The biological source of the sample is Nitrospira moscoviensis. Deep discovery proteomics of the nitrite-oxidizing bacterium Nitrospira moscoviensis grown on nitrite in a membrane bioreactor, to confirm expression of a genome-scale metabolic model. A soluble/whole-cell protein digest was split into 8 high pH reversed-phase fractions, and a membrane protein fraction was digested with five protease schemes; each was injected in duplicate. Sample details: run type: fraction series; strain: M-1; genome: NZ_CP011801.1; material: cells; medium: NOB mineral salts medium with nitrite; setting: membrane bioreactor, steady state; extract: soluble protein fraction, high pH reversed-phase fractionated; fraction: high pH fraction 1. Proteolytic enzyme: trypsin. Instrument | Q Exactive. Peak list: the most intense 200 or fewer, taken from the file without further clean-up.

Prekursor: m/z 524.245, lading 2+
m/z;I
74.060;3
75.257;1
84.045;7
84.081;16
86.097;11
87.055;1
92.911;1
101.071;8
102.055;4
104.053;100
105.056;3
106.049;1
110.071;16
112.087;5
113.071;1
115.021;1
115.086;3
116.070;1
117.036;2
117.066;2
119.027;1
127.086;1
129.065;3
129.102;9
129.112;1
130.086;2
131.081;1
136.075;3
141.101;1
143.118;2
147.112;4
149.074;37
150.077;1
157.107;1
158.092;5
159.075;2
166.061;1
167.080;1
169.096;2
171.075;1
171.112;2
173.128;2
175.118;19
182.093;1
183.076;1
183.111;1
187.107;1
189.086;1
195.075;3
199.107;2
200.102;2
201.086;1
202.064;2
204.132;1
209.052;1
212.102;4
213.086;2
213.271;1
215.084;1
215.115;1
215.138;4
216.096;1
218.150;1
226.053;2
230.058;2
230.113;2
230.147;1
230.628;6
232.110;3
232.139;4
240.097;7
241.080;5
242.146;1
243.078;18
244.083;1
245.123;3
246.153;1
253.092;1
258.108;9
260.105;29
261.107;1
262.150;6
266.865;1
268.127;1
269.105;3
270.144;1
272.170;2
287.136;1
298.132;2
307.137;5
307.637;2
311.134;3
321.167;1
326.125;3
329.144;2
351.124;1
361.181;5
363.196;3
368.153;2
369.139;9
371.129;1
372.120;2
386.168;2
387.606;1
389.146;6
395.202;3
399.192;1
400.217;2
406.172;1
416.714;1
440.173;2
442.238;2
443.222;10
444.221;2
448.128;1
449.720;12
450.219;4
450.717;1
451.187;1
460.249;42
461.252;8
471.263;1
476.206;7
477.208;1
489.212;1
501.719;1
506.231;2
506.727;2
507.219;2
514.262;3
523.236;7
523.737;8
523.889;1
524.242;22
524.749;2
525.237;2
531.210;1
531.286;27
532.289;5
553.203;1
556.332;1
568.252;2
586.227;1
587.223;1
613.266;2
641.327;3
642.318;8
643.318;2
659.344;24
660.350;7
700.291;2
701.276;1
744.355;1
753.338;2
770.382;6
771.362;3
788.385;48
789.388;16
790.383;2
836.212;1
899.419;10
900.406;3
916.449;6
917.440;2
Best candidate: MQEQAPTSR (high, 99%)
Elemental formula: C41H70N14O16S | Monoisotopic mass: 1046.4815 Da | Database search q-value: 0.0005 | Source protein: Pup deamidase/depupylase (dop, A0A0K2GGI6) | Location: 2-10 | Protein's organism: Nitrospira moscoviensis
Fragment assignments: 74.06: immonium T, 84.05: immonium E-H2O, 101.07: immonium Q, 102.06: immonium E, 104.05: immonium M, 105.06: immonium M M+1, 112.09: immonium R-NH3, 129.11: immonium R, 141.10: int. AP-CO, 157.11: y1-H2O, 158.09: y1-NH3, 169.10: int. AP, 171.08: int. TS-H2O, 171.11: int. PT-CO, 175.12: y1, 189.09: int. TS, 199.11: int. PT, 200.10: int. QA, 230.11: int. QE-CO, 230.63: y4^2, 232.11: a2, 240.10: int. QE-H2O, 243.08: b2-NH3, 244.08: b2-NH3 M+1, 245.12: y2-NH3, 258.11: int. QE, 260.11: b2, 261.11: b2 M+1, 262.15: y2, 270.14: int. APT, 311.13: int. EQA-H2O, 321.17: y6-H2O^2, 329.14: int. EQA, 363.20: y3, 368.15: int. QEQ-H2O, 372.12: b3-NH3, 386.17: int. QEQ, 389.15: b3, 442.24: y4-H2O, 443.22: y4-NH3, 444.22: y4-NH3 M+1, 449.72: y8-H2O^2, 450.22: y8-H2O^2 M+1, 450.72: y8-H2O^2 M+2, 460.25: y4, 461.25: y4 M+1, 514.26: y5-NH3, 524.24: parent^2, 531.29: y5, 532.29: y5 M+1, 641.33: y6-H2O, 642.32: y6-NH3, 643.32: y6-NH3 M+1, 659.34: y6, 660.35: y6 M+1, 770.38: y7-H2O, 771.36: y7-NH3, 788.39: y7, 789.39: y7 M+1, 899.42: y8-NH3, 916.45: y8